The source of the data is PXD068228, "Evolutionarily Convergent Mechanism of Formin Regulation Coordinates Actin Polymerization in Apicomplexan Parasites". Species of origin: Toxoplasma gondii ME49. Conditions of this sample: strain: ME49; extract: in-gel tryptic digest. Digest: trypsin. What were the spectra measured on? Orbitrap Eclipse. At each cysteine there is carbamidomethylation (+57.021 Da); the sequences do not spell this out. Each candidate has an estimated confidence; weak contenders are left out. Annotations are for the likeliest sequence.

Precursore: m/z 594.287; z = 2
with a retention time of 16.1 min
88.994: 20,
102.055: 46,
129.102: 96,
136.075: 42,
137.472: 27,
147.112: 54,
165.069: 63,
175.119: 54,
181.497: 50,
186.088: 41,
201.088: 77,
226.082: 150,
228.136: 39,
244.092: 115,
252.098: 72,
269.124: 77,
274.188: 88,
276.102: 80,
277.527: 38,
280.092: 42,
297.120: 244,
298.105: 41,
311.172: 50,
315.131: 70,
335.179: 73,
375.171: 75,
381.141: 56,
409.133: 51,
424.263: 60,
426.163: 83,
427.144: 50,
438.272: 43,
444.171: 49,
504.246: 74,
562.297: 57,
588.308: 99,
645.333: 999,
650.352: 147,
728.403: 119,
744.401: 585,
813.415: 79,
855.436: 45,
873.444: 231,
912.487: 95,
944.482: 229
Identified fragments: 175.119 [y1]; 274.188 [y2]; 588.308 [y5]; 645.333 [y6]; 744.401 [y7]; 873.444 [y8]; 944.482 [y9]; 244.092 [b2]; 315.131 [b3]; 444.171 [b4]; 855.436 [y8-H2O]; 226.082 [b2-H2O]; 297.120 [b3-H2O]; 298.105 [b3-NH3]; 426.163 [b4-H2O]; 427.144 [b4-NH3]; 102.055 [a1]; 186.088 [int NA]; 201.088 [int AE]
Suggested sequence: ENAEVGGQEVR, probability 99%
Modified residues: none
Chemical formula: C47H78N16O20
Calculated mass: 1186.5578 Da
Explained intensity: 66%
Bond coverage: 7 of 10
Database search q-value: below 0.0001
Order taken from the database: E1-N2, G7-E9
Looks chimeric with: M[+15.9949]QVYPDKYK (2+), giving 147.112 [y1]; 276.102 [b2]; 375.171 [b3]; 438.272 [y3]; 650.352 [y5]; 813.415 [y6]; 912.487 [y7]